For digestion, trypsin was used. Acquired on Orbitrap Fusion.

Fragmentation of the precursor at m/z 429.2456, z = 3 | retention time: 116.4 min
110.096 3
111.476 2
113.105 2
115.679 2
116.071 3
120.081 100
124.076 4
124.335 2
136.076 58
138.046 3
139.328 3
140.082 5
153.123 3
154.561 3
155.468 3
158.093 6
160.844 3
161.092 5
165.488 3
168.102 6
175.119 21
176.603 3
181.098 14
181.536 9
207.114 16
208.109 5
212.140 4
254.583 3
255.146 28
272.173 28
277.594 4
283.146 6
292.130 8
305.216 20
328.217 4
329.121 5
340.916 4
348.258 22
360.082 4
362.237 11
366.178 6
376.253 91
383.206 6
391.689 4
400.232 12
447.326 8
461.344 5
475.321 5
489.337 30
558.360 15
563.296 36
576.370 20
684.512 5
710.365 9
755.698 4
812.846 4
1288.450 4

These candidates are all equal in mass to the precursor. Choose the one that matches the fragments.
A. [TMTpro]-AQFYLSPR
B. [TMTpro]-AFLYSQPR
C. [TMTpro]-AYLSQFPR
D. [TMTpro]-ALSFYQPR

D = [TMTpro]-ALSFYQPR. b and y ions that find a matching peak: 3 for A, 4 for B, 3 for C and 8 for D.

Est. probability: 99%
Ion assignments: 120.08 = imm F | 136.08 = imm Y | 158.09 = y1-NH3 | 175.12 = y1 | 255.15 = y2-NH3 | 272.17 = y2 | 292.13 = YQ internal | 305.22 = intact tag | 348.26 = a1 | 376.25 = b1 | 383.21 = y3-NH3 | 400.23 = y3 | 461.34 = a2 | 489.34 = b2 | 558.36 = b3-H2O | 563.30 = y4 | 576.37 = b3 | 710.37 = y5